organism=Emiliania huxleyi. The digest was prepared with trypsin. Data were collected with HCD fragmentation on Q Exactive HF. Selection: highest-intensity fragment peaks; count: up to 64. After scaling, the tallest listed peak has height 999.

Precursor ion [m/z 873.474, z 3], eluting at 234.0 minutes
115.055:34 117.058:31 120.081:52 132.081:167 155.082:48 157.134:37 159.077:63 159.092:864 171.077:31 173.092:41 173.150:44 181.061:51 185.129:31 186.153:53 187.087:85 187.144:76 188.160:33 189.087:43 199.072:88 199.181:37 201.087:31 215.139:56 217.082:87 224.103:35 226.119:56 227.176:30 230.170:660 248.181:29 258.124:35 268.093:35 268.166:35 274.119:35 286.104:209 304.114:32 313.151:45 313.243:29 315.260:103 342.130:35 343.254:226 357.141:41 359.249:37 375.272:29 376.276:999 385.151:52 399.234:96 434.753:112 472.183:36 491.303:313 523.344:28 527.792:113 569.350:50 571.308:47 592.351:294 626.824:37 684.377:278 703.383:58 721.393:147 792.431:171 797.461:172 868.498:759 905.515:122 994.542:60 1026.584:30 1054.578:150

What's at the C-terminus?
Lysine [K].

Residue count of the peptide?
20 residues in total.

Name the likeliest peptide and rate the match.
[TMT6plex]-LPEDLAWSESAATLLAETDK[TMT6plex]
Conf.: 99%
Close rivals: none in contention

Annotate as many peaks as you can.
376.276 is y1, 491.303 is y2, 592.351 is y3, 721.393 is y4, 792.431 is y5, 905.515 is y6, 343.254 is b1, 569.350 is b3, 684.377 is b4, 797.461 is b5, 868.498 is b6, 1054.578 is b7, 359.249 is y1-17, 703.383 is y4-18, 315.260 is a1, 1026.584 is a7, 155.082 is AT-18 internal, 157.134 is LA-28 internal, 159.077 is SA internal, 173.092 is AT internal, 185.129 is LA internal, 187.144 is TL-28 internal, 189.087 is SE-28 internal, 199.072 is SE-18 internal, 199.181 is LL-28 internal, 201.087 is AE internal, 215.139 is TL internal, 217.082 is SE internal, 227.176 is LL internal, 258.124 is AW internal, 274.119 is WS internal, 286.104 is SES-18 internal, 304.114 is SES internal, 342.130 is PED internal, 159.092 is W immonium, 230.170 is cleaved tag

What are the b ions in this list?
b1, b3, b4, b5, b6 and b7.